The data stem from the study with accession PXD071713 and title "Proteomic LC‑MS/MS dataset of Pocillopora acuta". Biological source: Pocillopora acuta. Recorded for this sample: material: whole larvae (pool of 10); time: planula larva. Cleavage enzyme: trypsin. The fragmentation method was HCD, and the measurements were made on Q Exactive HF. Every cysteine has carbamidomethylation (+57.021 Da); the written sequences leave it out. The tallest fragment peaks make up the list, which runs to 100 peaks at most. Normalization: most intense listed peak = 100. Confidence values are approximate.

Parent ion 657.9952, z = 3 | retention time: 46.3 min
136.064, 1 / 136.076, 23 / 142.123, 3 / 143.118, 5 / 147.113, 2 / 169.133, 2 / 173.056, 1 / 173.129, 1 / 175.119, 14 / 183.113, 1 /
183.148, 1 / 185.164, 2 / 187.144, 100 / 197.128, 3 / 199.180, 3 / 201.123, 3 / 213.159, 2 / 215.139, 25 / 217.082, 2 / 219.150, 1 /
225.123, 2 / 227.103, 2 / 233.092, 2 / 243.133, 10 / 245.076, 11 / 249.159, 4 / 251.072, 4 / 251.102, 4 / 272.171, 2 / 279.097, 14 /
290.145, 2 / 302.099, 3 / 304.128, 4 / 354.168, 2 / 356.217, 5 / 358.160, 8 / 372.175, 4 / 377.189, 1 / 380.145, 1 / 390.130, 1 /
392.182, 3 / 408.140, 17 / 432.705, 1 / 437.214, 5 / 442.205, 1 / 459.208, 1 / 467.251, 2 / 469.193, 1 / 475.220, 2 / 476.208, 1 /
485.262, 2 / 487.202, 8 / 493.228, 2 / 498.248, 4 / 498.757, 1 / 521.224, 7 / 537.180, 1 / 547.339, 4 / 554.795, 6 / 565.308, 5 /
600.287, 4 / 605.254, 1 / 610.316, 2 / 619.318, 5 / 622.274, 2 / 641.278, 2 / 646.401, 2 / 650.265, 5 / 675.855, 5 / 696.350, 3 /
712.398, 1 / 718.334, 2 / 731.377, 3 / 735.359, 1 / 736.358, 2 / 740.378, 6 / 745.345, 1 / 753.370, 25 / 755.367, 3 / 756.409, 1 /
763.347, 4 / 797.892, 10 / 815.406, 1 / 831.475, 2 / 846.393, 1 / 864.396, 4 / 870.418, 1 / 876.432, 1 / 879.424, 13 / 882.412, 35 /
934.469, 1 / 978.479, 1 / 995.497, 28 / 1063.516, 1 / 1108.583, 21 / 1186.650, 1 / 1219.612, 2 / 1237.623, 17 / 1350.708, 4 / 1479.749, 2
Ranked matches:
* TLYDELELIEGMKFDR	0.99
Calculated mass: 1970.9659 Da; Intensity explained: 82%; Measured neutral mass: 1970.964 Da
Annotation: 187.14 a2; 882.41 y7; 995.50 y8; 215.14 b2; 753.37 y6; 136.08 immonium Y; 1108.58 y9; 1237.62 y10; 408.14 internal YDE; 279.10 internal YD; 175.12 y1; 879.42 y14++; 245.08 internal DE; 243.13 internal EL; 797.89 y13++; 487.20 internal DELE; 358.16 internal DEL; 521.22 internal LYDE; 740.38 y12++; 554.80 y9++; 619.32 y10++; 675.86 y11++; 437.21 y3; 565.31 y4; 356.22 internal LEL; 251.10 internal YD-CO; 1350.71 y11; 372.18 internal ELE; 498.25 y8++; 864.40 b7; 197.13 b2-H2O; 696.35 y5; 731.38 y12-H2O++; 392.18 internal LYD; 485.26 internal ELEL; 610.32 y10-H2O++; 225.12 internal EL-H2O; 1479.75 y12; 290.15 y2; 217.08 internal DE-CO; 354.17 internal ELE-H2O; 1219.61 b10; 622.27 b5; 493.23 b4; 475.22 b4-H2O; 978.48 y8-NH3; 432.71 y7-H2O++; 377.19 y6++; 870.42 y14-H2O++; 390.13 internal YDE-H2O; 846.39 b7-H2O; 735.36 b6